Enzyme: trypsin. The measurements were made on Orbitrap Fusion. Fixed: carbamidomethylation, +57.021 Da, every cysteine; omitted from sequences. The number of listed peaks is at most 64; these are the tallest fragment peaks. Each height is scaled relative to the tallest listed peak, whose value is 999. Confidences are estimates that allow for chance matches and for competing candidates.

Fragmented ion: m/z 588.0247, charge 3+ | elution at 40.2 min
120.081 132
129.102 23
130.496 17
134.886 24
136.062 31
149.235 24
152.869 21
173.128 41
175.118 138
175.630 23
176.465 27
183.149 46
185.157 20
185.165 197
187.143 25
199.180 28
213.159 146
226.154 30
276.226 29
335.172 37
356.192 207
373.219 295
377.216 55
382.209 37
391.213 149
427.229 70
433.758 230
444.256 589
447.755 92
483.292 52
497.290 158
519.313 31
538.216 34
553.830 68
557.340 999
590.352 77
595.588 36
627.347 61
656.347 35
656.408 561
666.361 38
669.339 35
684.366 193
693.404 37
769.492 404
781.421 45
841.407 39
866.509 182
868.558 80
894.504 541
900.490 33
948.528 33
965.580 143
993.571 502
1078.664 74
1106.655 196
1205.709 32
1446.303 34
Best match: LLRDEGPIVLVLAPTR
Posterior probability: 99%
Modified residues: none
Calculated monoisotopic mass: 1761.0513 Da
Precursor error: +0.6 ppm
Matched intensity: 82%
Bond coverage: 10 of 15
Neutral mass: 1761.052 Da
Order taken from the database: L1-E5, P14-T15
Peaks accounted for: y1 = 175.118 | int(IV-CO) = 185.165 | a2 = 199.180 | int(IV) = 213.159 | y3-NH3 = 356.192 | y3 = 373.219 | b7-H2O++ = 382.209 | b7++ = 391.213 | y4-NH3 = 427.229 | y4 = 444.256 | b8++ = 447.755 | b9++ = 497.290 | b10++ = 553.830 | y5 = 557.340 | b5 = 627.347 | y6 = 656.408 | b6-H2O = 666.361 | b6 = 684.366 | y7 = 769.492 | b7 = 781.421 | a8 = 866.509 | y8 = 868.558 | b8 = 894.504 | a9 = 965.580 | b9 = 993.571 | a10 = 1078.664 | b10 = 1106.655